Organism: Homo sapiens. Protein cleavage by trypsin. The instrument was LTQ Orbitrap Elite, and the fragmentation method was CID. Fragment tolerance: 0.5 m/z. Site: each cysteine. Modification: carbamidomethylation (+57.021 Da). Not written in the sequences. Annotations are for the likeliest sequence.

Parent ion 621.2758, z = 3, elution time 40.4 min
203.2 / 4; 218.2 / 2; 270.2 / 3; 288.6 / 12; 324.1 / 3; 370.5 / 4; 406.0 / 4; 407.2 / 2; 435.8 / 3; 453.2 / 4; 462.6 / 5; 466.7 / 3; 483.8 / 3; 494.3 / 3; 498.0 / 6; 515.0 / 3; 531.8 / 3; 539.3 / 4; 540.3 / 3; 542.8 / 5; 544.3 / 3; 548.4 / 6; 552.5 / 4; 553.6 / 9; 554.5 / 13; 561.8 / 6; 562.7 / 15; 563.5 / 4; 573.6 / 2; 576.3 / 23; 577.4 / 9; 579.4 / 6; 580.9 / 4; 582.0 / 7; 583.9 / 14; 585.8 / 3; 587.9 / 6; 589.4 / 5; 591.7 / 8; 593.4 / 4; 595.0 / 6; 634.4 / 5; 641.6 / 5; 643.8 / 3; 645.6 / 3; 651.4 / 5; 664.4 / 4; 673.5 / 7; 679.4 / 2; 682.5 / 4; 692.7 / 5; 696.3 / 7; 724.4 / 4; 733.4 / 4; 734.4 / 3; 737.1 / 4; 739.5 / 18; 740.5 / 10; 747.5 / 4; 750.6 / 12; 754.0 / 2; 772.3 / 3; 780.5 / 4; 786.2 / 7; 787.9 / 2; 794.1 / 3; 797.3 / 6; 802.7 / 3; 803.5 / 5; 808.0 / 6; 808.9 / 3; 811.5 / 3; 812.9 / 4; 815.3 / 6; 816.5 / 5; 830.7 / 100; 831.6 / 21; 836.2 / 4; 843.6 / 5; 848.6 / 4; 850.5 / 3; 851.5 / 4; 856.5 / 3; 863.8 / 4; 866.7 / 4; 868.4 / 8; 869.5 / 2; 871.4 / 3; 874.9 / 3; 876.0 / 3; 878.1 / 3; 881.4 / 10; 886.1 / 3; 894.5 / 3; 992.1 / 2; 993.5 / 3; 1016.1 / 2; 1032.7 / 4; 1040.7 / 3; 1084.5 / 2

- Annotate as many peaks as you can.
  218.2,y(2)+
576.3,y(5)+
288.6,y(5)++
739.5,y(6)+
868.4,y(7)+
583.9,y(10)++
750.6,y(12)++
830.7,y(13)++
203.2,b(2)+
696.3,b(5)+
881.4,b(7)+
562.7,b(9)++
577.4,y(5)+ 13C
740.5,y(6)+ 13C
869.5,y(7)+ 13C

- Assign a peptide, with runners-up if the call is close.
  {"TTCW[Dioxidation]DGKLEYPTCAK": "90%"}

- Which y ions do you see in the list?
  y2, y5, y6, y7, y10, y12 and y13.

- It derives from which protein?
  Complement factor H-related protein 1 (CFHR1, Q03591), residues 315 to 329; the same sequence is also encoded elsewhere (other genes: 1).

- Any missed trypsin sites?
  Yes; the enzyme missed 1, after K7.

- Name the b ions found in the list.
  b2, b5, b7 and b9.